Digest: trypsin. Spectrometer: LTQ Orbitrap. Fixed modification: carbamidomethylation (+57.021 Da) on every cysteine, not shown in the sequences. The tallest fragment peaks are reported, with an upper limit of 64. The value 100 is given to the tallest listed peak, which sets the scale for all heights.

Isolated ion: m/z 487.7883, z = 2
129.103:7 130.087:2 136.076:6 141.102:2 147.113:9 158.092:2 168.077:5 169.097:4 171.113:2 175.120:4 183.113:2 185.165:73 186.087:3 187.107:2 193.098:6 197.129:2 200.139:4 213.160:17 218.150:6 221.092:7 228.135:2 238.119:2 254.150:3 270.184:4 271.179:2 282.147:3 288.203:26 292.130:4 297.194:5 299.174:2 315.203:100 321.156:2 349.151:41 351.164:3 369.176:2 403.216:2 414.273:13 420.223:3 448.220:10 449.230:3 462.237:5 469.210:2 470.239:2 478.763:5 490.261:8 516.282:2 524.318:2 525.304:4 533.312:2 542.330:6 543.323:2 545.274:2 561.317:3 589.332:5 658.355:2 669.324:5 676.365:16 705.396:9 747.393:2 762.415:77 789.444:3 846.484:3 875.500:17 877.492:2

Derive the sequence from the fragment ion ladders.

For precursor m/z 487.7883 and charge 2+: neutral mass 973.562 Da.

The y ions, taken from the C-terminus, build up from water plus a proton (19.018):
y1 147.113: +128.095 = K
y2 218.150: +71.037 = A
y3 315.203: +97.053 = P
y4 414.273: +99.070 = V
y5 542.330: +128.057 = Q
y6 705.396: +163.066 = Y
y7 762.415: +57.019 = G
y8 875.500: +113.085 = L/I
The last y ion falls 99.07 short of MH+, which corresponds to V

Series: b; read from: N-terminus; start: a proton (1.007):
b2 213.160: +212.153 = possibly L/I + V
b3 270.184: +57.024 = G

Peptide matched to the spectrum: VLGYQVPAK, computed mass 973.560 Da. Telling L from I takes more than these masses.

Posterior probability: 0.99
Marked peaks: 129.103 y1-H2O, 130.087 y1-NH3, 136.076 immonium Y, 141.102 internal-PA-CO, 147.113 y1, 169.097 internal-PA, 171.113 internal-LG, 185.165 a2, 193.098 internal-GY-CO, 197.129 internal-VP, 200.139 y2-H2O, 213.160 b2, 218.150 y2, 221.092 internal-GY, 228.135 internal-QV, 270.184 b3, 292.130 internal-YQ, 297.194 y3-H2O, 315.203 y3, 349.151 internal-GYQ, 414.273 y4, 448.220 internal-GYQV, 462.237 internal-LGYQ, 525.304 y5-NH3, 542.330 y5, 705.396 y6, 762.415 y7, 875.500 y8